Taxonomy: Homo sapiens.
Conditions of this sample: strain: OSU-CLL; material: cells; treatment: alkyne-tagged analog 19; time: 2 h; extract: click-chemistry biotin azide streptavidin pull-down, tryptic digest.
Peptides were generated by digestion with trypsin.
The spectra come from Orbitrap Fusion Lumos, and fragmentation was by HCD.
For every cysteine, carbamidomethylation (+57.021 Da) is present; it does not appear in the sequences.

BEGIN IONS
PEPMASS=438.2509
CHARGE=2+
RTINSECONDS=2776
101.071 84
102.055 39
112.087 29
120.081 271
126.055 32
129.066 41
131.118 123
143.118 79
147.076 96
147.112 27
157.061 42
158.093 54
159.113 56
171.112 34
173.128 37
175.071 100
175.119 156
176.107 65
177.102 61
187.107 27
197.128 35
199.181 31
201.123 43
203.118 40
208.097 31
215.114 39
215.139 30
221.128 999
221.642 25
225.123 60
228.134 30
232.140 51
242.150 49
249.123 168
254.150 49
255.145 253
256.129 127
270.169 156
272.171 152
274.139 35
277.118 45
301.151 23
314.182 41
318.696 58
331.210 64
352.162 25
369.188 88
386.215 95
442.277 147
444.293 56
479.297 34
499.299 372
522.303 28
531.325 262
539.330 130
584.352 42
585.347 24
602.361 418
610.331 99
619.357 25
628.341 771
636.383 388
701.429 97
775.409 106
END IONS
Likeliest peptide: SSVASLVGR
Chance of being right: 99%
Matched intensity: 23% | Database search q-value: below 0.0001 | Source protein: Microtubule-actin cross-linking factor 1, isoforms 1/2/3/4/5 (MACF1, Q9UPN3) | Protein positions: 843-851
Marked peaks: y6+ = 602.361 | y5+ = 531.325 | y1+ = 175.119 | b3-H2O+ = 256.129 | b2+ = 175.071 | y7+ = 701.429 | a2+ = 147.076 | y3+ = 331.210 | y4+ = 444.293 | y1-NH3+ = 158.093 | y2+ = 232.140 | b2-H2O+ = 157.061 | y6-H2O+ = 584.352 | y3-NH3+ = 314.182 | y2-NH3+ = 215.114 | b3+ = 274.139 | Imm-R-NH3 = 112.087